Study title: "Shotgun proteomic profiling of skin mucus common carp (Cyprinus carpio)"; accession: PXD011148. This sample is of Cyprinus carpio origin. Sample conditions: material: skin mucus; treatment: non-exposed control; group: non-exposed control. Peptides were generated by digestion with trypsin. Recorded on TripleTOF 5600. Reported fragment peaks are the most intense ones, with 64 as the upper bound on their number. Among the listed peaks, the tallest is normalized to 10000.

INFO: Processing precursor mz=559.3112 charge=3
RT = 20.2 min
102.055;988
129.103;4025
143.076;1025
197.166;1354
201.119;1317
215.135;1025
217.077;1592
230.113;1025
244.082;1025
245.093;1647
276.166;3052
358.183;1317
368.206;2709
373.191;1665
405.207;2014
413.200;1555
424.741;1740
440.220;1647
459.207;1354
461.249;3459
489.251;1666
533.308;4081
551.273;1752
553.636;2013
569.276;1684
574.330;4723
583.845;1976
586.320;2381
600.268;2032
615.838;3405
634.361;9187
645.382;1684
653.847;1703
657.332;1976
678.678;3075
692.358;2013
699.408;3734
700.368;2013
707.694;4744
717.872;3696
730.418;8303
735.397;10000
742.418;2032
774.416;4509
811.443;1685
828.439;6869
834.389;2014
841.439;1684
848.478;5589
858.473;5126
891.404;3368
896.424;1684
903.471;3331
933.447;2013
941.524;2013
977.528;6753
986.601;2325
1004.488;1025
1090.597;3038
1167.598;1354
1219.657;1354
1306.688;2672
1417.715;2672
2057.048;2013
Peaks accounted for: 276.166 (y2+ +TR), 405.207 (y3+ +E), 533.308 (y4+ +K), 634.361 (y5+ +T), 735.397 (y6+ +T), 368.206 (y6++), 848.478 (y7+ +I), 424.741 (y7++), 977.528 (y8+ +E), 1090.597 (y9+ +I), 1219.657 (y10+ +E), 1306.688 (y11+ +S), 653.847 (y11++), 717.872 (y12++ +Q), 774.416 (y13++ +L), 586.320 (b5+), 699.408 (b6+ +I), 828.439 (b7+ +E), 941.524 (b8+ +I), 1417.715 (y12-NH3+), 692.358 (b12-NH3++), 742.418 (b13-H2O++), 553.636 (precursor-NH3+++), 459.207 (int(SEIE)), 102.055 (imm E)
Best hit: KLQSEIEITTKETR
Posterior probability: 0.99
Elemental formula: C71H126N20O26
Calculated mass: 1674.9152 Da
Matched intensity: 49%
Bonds covered: 12 of 13
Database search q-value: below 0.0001
Stretches of unproven order: T13-R14